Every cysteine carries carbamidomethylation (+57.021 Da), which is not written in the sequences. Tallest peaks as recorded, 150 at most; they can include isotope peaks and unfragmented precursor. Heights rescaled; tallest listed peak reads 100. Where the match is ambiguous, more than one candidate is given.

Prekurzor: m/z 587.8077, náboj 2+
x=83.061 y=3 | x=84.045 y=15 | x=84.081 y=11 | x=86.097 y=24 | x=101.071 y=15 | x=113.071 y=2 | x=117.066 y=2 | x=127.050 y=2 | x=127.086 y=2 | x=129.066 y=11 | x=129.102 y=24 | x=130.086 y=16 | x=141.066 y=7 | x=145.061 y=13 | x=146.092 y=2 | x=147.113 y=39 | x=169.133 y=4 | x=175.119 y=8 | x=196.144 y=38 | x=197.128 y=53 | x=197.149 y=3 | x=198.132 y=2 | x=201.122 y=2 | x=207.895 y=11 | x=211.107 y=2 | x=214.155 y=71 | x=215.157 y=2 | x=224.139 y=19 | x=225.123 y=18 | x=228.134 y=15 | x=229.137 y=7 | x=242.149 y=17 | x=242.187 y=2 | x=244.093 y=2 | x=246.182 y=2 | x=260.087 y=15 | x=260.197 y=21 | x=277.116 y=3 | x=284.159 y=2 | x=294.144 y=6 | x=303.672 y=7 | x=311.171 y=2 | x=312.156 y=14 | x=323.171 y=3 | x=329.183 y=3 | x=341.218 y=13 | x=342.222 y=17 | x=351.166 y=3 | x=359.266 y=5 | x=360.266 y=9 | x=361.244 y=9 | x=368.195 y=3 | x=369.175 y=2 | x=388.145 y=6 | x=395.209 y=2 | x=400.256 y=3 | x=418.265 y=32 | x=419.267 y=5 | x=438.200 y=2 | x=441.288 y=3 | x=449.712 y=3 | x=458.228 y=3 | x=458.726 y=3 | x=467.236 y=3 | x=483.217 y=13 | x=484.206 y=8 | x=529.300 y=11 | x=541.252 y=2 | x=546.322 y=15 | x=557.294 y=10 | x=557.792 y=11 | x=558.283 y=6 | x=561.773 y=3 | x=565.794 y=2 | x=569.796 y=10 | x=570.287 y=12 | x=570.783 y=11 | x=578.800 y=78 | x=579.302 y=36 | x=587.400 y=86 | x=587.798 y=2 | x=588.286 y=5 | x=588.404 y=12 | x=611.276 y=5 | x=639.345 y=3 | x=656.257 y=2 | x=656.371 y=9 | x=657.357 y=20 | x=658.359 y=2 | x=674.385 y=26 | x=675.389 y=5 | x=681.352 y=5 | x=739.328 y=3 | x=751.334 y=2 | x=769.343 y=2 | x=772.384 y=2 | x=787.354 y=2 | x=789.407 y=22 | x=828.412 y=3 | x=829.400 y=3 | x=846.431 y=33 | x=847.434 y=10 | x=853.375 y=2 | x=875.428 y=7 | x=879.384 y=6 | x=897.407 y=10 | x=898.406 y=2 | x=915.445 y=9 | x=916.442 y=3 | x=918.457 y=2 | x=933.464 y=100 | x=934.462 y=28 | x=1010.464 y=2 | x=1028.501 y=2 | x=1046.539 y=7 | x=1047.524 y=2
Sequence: QLSGDQQASLK
Estimated confidence: 0.99
Calculated monoisotopic mass: 1173.5990 Da; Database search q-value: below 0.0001; Neutral mass: 1173.601 Da; Stretches of unproven order: A8-S9
Fragment annotation: 147.113 y1; 260.197 y2; 418.265 y4; 546.322 y5; 674.385 y6; 789.407 y7; 395.209 y7^2; 846.431 y8; 933.464 y9; 467.236 y9^2; 1046.539 y10; 242.149 b2; 329.183 b3; 1028.501 b10; 129.102 y1-18; 130.086 y1-17; 242.187 y2-18; 400.256 y4-18; 529.300 y5-17; 656.371 y6-18; 657.357 y6-17; 772.384 y7-17; 828.412 y8-18; 829.400 y8-17; 915.445 y9-18; 458.228 y9-18^2; 224.139 b2-18; 225.123 b2-17; 311.171 b3-18; 312.156 b3-17; 368.195 b4-18; 369.175 b4-17; 483.217 b5-18; 484.206 b5-17; 611.276 b6-18; 739.328 b7-18; 897.407 b9-18; 101.071 a1; 214.155 a2; 578.800 precursor-18^2; 117.066 int. SG-28; 127.050 int. SG-18; 145.061 int. SG; 201.122 int. LS; 244.093 int. DQ; 260.087 int. SGD; 388.145 int. SGDQ; 84.045 imm(Q-17); 84.081 imm(K-17); 86.097 imm(L/I); 215.157 a2 isotope; 419.267 y4 isotope; 458.726 y9-18^2 isotope; 579.302 precursor-18^2 isotope; 658.359 y6-17 isotope; 675.389 y6 isotope; 847.434 y8 isotope; 898.406 b9-18 isotope; 916.442 y9-18 isotope; 934.462 y9 isotope

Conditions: The sample derives from Burkholderia sp. H5.7(2011). Cell pellets lysed in SDS buffer with freeze-thaw and bead beating; SDS-PAGE lanes cut into four sections, in-gel trypsin digestion; nanoLC C18 60 min gradient, Q Exactive HF data-dependent MS/MS; three technical replicates. Recorded for this sample: strain: SRS-46; genome: SAMN08567954; material: cells; treatment: untreated (no uranium); dose: 0 µM uranium; time: 1 day; medium: 4 M medium with 0.04% yeast extract. Digestion was done with trypsin.